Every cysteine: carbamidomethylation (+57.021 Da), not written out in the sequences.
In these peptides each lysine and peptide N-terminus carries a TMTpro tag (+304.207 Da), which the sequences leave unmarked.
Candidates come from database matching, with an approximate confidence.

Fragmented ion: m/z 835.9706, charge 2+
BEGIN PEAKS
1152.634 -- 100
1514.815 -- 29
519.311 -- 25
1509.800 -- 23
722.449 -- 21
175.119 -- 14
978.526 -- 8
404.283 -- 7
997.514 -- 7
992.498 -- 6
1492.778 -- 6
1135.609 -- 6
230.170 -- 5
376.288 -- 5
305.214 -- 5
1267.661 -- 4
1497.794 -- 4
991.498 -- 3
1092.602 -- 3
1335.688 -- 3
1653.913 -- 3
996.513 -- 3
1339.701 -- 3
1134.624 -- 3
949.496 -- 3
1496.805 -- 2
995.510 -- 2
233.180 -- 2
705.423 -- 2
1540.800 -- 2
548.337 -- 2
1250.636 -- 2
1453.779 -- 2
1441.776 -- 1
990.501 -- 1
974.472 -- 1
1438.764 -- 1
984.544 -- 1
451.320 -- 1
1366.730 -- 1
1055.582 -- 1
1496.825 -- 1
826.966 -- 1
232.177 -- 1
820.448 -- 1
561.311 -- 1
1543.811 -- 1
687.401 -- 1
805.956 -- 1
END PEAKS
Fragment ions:
ion	m/z
y1	175.119
y3	722.449
y5	984.544
y6	1055.582
y7	1152.634
y8	1267.661
b1	404.283
b2	519.311
b4	687.401
b6	949.496
b8	1496.825
y3-17	705.423
y4-17	820.448
y7-18	1134.624
y7-17	1135.609
y8-17	1250.636
a1	376.288
precursor-18^2+	826.966
internal-DK	548.337
internal-PAFDKD	978.526
tag ion	305.214
First choice: VDPAFDKDR
Match confidence: firm, 99%
Elemental formula: C62[13C]14H121N15[15N]4O22
Monoisotopic mass: 1669.9285 Da
Precursor error: -1.1 ppm
Intensity explained: 64%
Cleavages seen: 6 of 8
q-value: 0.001
Source protein: Mitochondrial import inner membrane translocase subunit TIM44 (TIMM44, O43615)
Organism: Homo sapiens
Order not fixed by the main ion series: F5-D6, K7-D8

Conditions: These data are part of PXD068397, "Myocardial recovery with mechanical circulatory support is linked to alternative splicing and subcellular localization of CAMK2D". The sample under study is from Homo sapiens. The proteins had been digested by trypsin. Acquisition was done on Q Exactive HF-X. Peaks come from MaxQuant's processed lists, in which most multiply charged fragments are given as 1+.